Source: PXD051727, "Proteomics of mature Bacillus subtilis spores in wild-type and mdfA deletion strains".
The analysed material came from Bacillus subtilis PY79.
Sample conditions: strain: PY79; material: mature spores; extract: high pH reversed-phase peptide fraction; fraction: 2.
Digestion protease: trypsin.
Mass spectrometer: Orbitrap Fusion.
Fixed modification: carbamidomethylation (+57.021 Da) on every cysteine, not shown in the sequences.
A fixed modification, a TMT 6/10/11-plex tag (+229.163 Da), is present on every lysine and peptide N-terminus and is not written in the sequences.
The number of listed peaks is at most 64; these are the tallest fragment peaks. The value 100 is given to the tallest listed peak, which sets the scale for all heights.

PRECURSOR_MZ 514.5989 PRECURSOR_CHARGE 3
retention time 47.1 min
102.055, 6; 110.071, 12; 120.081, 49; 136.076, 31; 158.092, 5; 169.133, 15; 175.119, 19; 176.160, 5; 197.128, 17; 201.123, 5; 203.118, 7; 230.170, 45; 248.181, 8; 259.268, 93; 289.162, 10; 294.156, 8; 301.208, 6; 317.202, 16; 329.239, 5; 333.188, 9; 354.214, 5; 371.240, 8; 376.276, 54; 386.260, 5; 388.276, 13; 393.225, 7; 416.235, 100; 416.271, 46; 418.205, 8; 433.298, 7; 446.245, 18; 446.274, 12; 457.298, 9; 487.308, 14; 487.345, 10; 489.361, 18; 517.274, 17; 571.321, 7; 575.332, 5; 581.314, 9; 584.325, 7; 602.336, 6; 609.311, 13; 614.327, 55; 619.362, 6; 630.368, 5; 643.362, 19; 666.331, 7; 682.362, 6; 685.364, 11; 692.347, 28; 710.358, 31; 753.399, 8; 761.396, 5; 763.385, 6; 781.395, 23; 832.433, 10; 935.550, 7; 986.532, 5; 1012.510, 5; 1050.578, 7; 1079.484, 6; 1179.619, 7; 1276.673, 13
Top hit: SEYTAFPVENR
Confidence in the match: very high
Theoretical neutral mass: 1540.7725 Da; Mass error: +1.6 ppm; Share of listed intensity explained: 40%; From protein: Global transcriptional regulator CodY (codY, P39779); Protein positions: 93-103; Organism: Bacillus subtilis; Termini: one end was not made by the enzyme; Order taken from the database: none
Fragment assignments: 614.327 (y5), 120.081 (imm(F)), 230.170 (tag ion), 710.358 (b4), 136.076 (imm(Y)), 692.347 (b4-H2O), 781.395 (b5), 175.119 (y1), 446.245 (b2), 517.274 (y4), 317.202 (b1), 609.311 (b3), 832.433 (y7), 289.162 (y2), 581.314 (a3), 418.205 (y3), 753.399 (a5), 763.385 (b5-H2O), 682.362 (a4), 102.055 (imm(E)), 158.092 (y1-NH3), 761.396 (y6)